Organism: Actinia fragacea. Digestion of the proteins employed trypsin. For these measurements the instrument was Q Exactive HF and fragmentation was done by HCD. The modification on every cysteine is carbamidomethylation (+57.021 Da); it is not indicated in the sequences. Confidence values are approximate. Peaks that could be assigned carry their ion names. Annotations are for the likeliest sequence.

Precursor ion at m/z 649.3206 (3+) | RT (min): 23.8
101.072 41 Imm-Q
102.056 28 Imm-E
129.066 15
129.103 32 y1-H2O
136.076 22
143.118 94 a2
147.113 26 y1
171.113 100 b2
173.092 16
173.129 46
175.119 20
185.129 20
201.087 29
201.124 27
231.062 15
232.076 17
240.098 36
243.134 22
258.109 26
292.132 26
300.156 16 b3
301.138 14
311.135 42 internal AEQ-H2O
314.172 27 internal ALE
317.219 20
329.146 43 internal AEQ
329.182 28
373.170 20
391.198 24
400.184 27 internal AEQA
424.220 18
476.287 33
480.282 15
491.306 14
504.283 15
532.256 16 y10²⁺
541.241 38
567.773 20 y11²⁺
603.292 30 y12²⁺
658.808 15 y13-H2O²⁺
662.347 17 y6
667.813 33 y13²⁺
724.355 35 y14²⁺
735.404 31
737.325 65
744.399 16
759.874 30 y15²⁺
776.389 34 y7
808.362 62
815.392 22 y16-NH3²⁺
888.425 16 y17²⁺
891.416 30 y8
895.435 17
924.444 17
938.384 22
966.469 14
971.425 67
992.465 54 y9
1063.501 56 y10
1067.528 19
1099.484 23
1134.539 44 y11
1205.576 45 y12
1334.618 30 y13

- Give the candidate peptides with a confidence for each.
  VAEQALEAAATDNSGNKEK - confident

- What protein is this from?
  T-complex protein 1 subunit beta (LOC116289398, A0A6P8HHW9, Actinia tenebrosa), residues 134 to 152.

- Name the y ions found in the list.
  y1, y6, y7, y8, y9, y10, y11, y12, y13, y14, y15 and y17.

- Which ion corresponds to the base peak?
  Identity of m/z 171.113: b2 - the first 2 residues (VA), charge 1+.

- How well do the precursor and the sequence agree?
  Computed m/z 649.3202, giving +0.6 ppm error.